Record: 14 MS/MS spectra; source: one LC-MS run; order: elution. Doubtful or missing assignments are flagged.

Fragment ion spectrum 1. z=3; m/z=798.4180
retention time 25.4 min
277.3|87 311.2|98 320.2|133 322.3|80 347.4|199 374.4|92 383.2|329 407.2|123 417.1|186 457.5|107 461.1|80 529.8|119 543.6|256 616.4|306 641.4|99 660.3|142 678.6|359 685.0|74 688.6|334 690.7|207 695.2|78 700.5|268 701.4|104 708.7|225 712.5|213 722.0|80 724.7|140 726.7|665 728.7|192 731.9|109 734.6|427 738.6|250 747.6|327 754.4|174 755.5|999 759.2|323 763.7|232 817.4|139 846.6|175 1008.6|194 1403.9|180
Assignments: -
Putative peptide: not identified

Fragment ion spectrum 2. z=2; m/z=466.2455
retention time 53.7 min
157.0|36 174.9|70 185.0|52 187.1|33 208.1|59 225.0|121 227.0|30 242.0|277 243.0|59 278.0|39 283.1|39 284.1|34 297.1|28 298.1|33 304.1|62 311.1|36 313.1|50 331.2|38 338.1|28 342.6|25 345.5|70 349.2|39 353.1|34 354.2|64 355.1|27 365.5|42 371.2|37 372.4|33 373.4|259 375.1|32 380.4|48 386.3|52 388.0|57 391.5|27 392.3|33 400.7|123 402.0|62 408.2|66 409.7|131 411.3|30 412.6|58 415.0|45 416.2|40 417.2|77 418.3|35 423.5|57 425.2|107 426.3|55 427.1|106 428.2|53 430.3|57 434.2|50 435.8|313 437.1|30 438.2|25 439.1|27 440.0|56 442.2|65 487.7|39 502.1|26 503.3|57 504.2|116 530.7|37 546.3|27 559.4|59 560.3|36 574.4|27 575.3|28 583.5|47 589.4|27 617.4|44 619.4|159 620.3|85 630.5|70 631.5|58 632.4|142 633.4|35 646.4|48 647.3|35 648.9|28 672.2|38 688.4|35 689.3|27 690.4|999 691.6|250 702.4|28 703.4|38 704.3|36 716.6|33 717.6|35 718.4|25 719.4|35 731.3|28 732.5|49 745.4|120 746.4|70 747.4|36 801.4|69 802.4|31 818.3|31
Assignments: 225.0 is b2-NH3 | 242.0 is b2 | 304.1 is y2 | 313.1 is b3 | 400.7 is y7-H2O^2 | 409.7 is y7^2 | 417.2 is y3 | 504.2 is y4 | 619.4 is y5 | 620.3 is y5 iso1 | 690.4 is y6 | 818.3 is y7
Putative peptide: LQADSLER, probability 0.95
Monoisotopic mass: 930.4771 Da
Explained intensity: 32%

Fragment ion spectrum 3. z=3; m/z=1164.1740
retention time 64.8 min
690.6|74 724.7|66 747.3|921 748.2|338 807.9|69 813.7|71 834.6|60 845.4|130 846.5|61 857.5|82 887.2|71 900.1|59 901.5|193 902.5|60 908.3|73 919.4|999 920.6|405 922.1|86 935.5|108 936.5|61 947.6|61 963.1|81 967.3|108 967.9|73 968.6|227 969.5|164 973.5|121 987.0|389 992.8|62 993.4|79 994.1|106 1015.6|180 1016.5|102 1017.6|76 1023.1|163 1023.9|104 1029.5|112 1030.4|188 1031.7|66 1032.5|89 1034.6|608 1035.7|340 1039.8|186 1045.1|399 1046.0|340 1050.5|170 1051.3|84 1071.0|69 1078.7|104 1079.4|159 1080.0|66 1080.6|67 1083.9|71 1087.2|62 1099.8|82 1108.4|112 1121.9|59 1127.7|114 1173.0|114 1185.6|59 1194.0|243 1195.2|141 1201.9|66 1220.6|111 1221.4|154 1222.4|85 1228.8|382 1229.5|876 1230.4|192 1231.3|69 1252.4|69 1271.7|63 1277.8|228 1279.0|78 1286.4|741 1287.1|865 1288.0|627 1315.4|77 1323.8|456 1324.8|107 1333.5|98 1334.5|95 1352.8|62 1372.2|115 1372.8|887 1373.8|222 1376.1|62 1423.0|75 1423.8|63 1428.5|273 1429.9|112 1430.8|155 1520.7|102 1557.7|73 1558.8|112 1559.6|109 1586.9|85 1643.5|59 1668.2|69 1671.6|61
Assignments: 747.3 is y9 | 748.2 is y9 iso1 | 845.4 is b7 | 846.5 is b7 iso1 | 857.5 is b16^2 | 901.5 is y11-H2O | 902.5 is y11-H2O iso1 | 919.4 is y11 | 922.1 is b17^2 | 968.6 is y30^3 | 1034.6 is y12 | 1035.7 is y12 iso1 | 1045.1 is y32^3 | 1079.4 is b20^2 | 1220.6 is y14 | 1229.5 is b23^2 | 1277.8 is b24-H2O^2 | 1286.4 is b24^2 | 1323.8 is y28^2 | 1333.5 is y15 | 1334.5 is y15 iso1 | 1372.8 is b26^2 | 1428.5 is b14 | 1557.7 is b15
Putative peptide: [+42.0106]-AEDTETRPASAGAEEREEGEIADDGDGSSAAAAGR, probability 0.90
Monoisotopic mass: 3489.5000 Da
Explained intensity: 46%

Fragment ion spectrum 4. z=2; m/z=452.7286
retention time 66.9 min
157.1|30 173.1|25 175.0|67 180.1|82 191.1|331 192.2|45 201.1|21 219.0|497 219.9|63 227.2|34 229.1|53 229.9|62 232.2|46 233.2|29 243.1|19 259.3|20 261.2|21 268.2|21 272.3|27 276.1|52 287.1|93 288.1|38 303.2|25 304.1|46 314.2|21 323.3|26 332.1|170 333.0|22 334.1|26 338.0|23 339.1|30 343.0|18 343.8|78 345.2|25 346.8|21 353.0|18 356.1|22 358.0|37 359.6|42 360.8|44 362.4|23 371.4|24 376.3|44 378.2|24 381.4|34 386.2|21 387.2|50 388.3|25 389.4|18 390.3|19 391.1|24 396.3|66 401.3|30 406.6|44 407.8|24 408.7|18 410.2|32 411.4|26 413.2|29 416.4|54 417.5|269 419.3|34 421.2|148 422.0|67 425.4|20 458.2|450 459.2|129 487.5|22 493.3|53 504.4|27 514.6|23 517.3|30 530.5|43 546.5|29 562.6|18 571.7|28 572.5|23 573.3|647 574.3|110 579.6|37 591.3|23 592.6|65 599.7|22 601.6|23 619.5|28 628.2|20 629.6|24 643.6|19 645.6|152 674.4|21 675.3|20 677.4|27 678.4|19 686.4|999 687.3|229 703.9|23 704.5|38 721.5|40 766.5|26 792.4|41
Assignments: 175.0 is y1 | 191.1 is a2 | 201.1 is b2-H2O | 219.0 is b2 | 232.2 is y2 | 287.1 is y5^2 | 332.1 is b3 | 417.5 is y7^2 | 458.2 is y4 | 459.2 is y4 iso1 | 573.3 is y5 | 574.3 is y5 iso1 | 686.4 is y6 | 687.3 is y6 iso1
Putative peptide: AFLDPEGR, probability 0.95
Monoisotopic mass: 903.4450 Da
Explained intensity: 57%

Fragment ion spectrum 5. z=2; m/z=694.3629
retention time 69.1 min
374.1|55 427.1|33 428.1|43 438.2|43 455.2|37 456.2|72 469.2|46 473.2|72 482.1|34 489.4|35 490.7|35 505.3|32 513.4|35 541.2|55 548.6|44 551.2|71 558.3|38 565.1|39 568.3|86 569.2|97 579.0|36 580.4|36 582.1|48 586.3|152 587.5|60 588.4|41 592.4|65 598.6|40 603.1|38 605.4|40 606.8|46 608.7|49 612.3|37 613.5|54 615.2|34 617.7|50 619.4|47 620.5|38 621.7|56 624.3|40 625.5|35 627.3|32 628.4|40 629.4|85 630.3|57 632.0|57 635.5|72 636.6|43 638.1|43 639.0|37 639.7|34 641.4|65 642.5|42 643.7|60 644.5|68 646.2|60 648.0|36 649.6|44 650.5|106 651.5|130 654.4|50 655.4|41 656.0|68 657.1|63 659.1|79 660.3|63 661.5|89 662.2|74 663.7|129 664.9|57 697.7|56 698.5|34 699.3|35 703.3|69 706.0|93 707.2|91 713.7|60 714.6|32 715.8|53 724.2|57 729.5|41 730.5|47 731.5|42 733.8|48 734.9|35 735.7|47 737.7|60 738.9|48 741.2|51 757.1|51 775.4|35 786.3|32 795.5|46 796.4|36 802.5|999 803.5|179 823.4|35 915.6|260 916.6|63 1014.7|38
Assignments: 374.1 is b4 | 455.2 is b5-H2O | 456.2 is b5-NH3 | 473.2 is b5 | 505.3 is y5 | 558.3 is a6 | 568.3 is b6-H2O | 569.2 is b6-NH3 | 586.3 is b6 | 587.5 is b6 iso1 | 592.4 is y6 | 802.5 is y8 | 803.5 is y8 iso1 | 915.6 is y9 | 916.6 is y9 iso1 | 1014.7 is y10
Putative peptide: SGNDVIPLSATGTR, probability 0.90
Monoisotopic mass: 1386.7103 Da
Explained intensity: 35%

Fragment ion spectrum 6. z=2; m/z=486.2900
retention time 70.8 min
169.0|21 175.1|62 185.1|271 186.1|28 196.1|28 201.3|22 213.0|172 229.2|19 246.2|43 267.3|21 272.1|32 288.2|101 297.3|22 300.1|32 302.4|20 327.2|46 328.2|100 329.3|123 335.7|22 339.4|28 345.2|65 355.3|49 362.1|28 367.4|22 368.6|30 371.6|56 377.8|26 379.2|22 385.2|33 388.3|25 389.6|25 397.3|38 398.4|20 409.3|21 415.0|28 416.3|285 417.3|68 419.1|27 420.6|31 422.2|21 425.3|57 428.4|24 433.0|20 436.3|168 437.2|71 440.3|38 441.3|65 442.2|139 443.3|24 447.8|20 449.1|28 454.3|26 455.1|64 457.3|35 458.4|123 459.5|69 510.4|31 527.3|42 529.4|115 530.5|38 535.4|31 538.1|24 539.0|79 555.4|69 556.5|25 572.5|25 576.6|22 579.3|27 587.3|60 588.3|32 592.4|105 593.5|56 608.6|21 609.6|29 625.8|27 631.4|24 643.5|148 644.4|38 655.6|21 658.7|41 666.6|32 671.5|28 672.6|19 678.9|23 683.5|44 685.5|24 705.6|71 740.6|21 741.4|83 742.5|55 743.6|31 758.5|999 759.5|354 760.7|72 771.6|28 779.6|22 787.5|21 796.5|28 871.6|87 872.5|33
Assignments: 175.1 is y1 | 185.1 is a2 | 288.2 is y2 | 328.2 is b3 | 416.3 is y3 | 417.3 is y3 iso1 | 425.3 is b4-NH3 | 436.3 is y7^2 | 442.2 is b4 | 443.3 is b4 iso1 | 529.4 is y4 | 530.5 is y4 iso1 | 555.4 is b5 | 556.5 is b5 iso1 | 643.5 is y5 | 644.4 is y5 iso1 | 683.5 is b6 | 741.4 is y6-NH3 | 758.5 is y6 | 759.5 is y6 iso1 | 796.5 is b7 | 871.6 is y7 | 872.5 is y7 iso1
Putative peptide: VLDNLQLR with an M+1 precursor, probability 0.90
Monoisotopic mass: 969.5607 Da
Explained intensity: 53%

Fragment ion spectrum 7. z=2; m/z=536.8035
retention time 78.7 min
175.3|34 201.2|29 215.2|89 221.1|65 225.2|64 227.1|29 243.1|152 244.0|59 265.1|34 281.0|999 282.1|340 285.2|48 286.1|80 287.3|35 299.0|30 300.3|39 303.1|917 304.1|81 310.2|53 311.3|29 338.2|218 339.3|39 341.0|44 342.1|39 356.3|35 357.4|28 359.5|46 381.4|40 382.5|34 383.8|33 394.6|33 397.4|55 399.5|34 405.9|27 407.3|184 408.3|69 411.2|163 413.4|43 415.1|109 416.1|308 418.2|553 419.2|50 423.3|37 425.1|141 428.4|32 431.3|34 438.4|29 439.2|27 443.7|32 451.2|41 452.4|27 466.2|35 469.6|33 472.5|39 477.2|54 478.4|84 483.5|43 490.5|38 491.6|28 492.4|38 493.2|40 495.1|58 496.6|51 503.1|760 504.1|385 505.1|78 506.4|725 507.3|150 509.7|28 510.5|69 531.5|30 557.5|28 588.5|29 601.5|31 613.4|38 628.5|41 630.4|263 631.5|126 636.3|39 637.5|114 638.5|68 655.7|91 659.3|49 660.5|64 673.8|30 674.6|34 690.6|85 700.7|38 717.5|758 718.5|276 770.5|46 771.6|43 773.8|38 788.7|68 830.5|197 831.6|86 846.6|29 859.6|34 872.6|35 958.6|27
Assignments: 175.3 is y1 | 215.2 is a2 | 225.2 is b2-H2O | 243.1 is b2 | 286.1 is y2-NH3 | 303.1 is y2 | 338.2 is b3-H2O | 356.3 is b3 | 416.1 is y7^2 | 418.2 is y3 | 419.2 is y3 iso1 | 613.4 is y5-NH3 | 630.4 is y5 | 631.5 is y5 iso1 | 637.5 is b6-H2O | 717.5 is y6 | 718.5 is y6 iso1 | 770.5 is b7 | 830.5 is y7 | 831.6 is y7 iso1
Putative peptide: ELISVLDQR, probability 0.98
Monoisotopic mass: 1071.5924 Da
Explained intensity: 39%

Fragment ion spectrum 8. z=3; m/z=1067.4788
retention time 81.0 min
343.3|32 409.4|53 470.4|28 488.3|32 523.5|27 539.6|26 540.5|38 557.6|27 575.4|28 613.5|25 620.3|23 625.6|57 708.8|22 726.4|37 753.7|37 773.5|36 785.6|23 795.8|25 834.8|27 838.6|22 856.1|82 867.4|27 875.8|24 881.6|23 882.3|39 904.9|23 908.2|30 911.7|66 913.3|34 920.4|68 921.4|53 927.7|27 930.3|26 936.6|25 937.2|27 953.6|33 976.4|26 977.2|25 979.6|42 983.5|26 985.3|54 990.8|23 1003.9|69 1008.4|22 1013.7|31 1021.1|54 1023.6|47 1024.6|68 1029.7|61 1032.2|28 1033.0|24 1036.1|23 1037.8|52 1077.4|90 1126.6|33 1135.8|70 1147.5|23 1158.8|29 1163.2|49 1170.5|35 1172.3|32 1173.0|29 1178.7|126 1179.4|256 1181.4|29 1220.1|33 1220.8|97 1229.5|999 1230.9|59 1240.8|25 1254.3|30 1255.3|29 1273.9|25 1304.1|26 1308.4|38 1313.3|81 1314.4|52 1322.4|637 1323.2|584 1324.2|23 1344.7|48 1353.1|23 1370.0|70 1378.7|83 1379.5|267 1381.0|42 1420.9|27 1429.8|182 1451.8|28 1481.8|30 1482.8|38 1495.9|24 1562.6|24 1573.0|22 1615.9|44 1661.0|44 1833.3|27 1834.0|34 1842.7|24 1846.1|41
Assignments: -
Putative peptide: no peptide assigned

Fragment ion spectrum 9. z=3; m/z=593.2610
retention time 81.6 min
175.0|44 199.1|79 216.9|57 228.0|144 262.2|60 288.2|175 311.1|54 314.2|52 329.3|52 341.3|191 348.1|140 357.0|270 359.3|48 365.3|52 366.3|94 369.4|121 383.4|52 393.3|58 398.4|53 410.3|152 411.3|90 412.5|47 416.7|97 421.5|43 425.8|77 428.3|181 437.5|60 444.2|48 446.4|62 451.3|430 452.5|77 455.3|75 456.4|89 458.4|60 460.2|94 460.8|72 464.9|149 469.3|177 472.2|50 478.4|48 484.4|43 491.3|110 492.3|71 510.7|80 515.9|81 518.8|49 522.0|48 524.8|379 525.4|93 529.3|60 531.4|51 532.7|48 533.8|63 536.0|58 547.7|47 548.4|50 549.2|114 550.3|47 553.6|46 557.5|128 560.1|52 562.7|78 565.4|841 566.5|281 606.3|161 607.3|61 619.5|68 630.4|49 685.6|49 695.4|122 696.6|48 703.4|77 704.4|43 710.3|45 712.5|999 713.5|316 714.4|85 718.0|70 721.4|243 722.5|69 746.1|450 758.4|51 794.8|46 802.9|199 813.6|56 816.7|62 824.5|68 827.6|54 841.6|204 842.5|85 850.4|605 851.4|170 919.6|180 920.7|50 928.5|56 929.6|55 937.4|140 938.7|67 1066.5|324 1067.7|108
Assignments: -
Putative peptide: not identified

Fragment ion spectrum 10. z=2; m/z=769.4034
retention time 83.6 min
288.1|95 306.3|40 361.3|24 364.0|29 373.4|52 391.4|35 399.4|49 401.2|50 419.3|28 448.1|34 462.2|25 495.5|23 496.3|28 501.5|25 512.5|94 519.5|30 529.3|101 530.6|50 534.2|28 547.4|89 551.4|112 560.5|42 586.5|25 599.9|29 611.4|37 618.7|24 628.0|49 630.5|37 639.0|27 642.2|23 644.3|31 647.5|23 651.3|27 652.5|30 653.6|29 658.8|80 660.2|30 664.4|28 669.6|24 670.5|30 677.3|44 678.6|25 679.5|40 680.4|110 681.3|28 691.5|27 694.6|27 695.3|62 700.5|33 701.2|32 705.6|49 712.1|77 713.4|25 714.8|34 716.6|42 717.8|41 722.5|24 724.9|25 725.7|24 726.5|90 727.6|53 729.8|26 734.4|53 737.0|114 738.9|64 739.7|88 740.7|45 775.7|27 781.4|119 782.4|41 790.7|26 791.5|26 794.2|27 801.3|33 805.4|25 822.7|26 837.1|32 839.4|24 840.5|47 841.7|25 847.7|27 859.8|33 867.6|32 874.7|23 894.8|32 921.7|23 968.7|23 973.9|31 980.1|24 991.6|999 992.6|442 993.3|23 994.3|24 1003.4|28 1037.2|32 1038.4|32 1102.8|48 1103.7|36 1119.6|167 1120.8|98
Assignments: 288.1 is b3-H2O | 401.2 is b4-H2O | 419.3 is b4 | 529.3 is b5-H2O | 547.4 is b5 | 551.4 is y10-H2O^2 | 644.3 is b6 | 680.4 is y6 | 681.3 is y6 iso1 | 781.4 is y7 | 782.4 is y7 iso1 | 991.6 is y9 | 992.6 is y9 iso1 | 1119.6 is y10 | 1120.8 is y10 iso1
Putative peptide: FGTIQPITGSDFVR, probability 0.75

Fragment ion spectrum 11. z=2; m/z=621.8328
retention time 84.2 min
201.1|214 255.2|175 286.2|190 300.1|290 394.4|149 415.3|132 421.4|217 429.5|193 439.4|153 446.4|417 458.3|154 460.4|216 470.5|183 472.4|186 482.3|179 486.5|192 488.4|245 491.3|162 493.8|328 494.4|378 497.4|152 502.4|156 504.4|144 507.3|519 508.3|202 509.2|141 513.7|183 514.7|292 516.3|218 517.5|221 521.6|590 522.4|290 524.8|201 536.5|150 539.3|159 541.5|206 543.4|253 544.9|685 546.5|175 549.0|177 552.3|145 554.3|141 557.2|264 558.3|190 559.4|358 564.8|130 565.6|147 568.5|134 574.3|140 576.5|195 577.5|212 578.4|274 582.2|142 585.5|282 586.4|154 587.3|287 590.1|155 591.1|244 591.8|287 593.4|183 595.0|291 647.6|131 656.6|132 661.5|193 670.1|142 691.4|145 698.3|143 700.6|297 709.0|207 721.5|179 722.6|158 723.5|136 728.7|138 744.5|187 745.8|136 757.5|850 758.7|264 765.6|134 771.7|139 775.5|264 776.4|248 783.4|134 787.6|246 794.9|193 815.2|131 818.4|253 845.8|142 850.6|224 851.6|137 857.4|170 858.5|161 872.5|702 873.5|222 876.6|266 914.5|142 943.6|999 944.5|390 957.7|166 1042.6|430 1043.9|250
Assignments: 201.1 is b2 | 458.3 is a5 | 486.5 is b5 | 698.3 is b7 | 757.5 is y7 | 758.7 is y7 iso1 | 872.5 is y8 | 873.5 is y8 iso1 | 943.6 is y9 | 944.5 is y9 iso1 | 1042.6 is y10
Putative peptide: SLVADPDDLLGK, probability 0.50

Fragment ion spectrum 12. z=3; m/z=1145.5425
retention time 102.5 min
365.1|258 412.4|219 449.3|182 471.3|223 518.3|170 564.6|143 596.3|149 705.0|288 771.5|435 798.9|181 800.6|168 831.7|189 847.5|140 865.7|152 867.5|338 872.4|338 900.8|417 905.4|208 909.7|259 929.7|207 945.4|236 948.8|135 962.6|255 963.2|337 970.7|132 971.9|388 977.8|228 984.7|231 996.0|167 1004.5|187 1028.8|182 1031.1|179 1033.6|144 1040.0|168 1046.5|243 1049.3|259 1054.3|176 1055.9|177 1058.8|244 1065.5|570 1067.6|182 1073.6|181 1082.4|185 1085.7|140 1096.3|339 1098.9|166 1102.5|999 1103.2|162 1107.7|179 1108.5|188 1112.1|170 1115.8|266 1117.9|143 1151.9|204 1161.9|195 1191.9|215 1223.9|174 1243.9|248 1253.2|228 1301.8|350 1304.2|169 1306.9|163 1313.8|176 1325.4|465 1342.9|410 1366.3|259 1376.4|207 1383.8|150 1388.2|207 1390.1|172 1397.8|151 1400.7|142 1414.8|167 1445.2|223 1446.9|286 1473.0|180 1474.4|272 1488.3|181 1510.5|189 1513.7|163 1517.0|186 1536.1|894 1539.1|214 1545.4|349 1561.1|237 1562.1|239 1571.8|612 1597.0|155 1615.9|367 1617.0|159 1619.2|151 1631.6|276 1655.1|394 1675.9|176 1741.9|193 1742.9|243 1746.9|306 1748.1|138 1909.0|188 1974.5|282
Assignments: -
Putative peptide: no reliable match

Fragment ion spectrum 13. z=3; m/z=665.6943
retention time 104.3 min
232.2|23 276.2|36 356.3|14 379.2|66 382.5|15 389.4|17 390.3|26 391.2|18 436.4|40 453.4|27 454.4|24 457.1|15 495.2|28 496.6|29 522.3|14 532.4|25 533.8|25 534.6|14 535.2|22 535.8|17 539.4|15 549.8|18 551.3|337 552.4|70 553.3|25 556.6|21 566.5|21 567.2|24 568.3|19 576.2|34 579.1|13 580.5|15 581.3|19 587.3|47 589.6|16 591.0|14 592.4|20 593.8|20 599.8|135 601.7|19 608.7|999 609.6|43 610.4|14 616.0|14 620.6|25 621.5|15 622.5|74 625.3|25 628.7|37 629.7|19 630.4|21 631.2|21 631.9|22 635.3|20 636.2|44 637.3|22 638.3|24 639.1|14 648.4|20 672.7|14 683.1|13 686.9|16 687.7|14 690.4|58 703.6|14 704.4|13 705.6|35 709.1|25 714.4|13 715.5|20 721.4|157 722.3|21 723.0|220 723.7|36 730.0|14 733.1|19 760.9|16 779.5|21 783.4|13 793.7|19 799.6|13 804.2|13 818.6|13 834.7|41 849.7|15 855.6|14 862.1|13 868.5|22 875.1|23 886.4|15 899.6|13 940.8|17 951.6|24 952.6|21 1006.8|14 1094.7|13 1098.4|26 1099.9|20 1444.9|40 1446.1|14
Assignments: -
Putative peptide: unidentified

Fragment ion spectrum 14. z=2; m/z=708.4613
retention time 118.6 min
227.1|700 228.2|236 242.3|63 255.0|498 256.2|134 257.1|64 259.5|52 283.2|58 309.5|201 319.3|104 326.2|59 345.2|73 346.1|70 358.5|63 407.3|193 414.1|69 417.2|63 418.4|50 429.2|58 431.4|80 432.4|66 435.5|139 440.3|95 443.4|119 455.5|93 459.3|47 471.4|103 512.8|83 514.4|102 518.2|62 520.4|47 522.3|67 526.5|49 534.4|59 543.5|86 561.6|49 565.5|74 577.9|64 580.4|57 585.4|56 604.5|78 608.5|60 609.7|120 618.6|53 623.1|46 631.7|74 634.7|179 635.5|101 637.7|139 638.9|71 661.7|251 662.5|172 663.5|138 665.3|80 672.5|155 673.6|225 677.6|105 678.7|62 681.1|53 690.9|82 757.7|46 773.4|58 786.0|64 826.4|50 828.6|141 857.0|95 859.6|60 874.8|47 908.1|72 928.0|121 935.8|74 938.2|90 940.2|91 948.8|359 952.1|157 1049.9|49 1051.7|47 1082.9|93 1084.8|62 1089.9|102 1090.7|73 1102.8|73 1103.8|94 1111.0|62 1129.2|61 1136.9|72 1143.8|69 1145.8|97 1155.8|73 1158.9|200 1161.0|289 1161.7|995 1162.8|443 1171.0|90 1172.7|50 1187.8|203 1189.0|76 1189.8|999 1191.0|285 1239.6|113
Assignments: -
Putative peptide: unidentified

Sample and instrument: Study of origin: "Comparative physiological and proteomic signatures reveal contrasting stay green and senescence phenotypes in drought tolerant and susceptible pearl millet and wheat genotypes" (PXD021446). Species listed for the study: Triticum aestivum and [Pennisetum] glaucum subsp. monodii. Comparative physiological and proteomic study of drought stress responses in drought-tolerant and susceptible genotypes of pearl millet (843-22B, ICTP8203) and wheat (White Fife, TRI 5630). Roots, leaves and seeds were collected from well-watered control and drought-stressed plants with four biological replicates per condition to define stay-green and senescence proteome signatures. The sample: extract: total protein, SDS-PAGE pre-fractionated, in-gel tryptic digest. The protease used was trypsin. Instrument and fragmentation method: LTQ Orbitrap Elite, CID. Fragments were measured at unit resolution, so match them within 0.5 m/z.